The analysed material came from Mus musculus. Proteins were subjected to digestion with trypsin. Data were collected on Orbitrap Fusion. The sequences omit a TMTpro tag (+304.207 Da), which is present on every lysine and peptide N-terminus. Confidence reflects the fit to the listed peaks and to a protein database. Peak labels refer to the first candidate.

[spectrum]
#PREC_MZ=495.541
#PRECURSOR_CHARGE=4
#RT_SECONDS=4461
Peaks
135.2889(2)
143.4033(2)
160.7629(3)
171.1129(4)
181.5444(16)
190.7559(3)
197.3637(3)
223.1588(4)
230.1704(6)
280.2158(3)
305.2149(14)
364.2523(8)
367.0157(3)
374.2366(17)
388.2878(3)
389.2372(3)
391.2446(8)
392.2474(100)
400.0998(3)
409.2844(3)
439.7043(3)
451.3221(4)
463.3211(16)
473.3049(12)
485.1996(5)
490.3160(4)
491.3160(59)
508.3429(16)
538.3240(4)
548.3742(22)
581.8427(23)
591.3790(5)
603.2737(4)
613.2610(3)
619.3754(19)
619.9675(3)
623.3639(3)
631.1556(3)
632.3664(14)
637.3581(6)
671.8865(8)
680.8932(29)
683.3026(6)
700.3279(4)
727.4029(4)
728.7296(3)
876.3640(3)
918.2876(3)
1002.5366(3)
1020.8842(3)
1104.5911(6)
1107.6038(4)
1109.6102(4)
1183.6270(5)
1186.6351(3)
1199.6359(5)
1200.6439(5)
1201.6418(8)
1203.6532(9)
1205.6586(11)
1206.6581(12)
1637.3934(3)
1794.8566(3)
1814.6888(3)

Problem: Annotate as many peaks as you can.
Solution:
- y1 +K, 451.32
- y2 +P, 548.37
- y4(2+) +RI, 409.28
- y6(2+) +EE, 538.32
- y7(2+) +S, 581.84
- y8(2+) +T, 632.37
- y9(2+) +P, 680.89
- b1 +S, 392.25
- b2 +V, 491.32
- b3 +Q, 619.38
- y8-H2O(2+), 623.36
- y9-H2O(2+), 671.89
- b2-H2O, 473.30
- a1, 364.25
- a2, 463.32
- a3, 591.38
- internal-PTSEER, 700.33
- whole tag, 305.21

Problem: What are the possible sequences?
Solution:
#1 SVQPTSEERIPK: 0.99

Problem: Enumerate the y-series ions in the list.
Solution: y1, y2, y4, y6, y7, y8 and y9.

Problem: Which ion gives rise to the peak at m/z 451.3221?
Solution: The m/z 451.3221 peak is y1, meaning the last residue (K), charge 1+.

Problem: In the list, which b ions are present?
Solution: b1, b2 and b3.

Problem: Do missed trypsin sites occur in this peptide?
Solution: It contains 1, located after R9.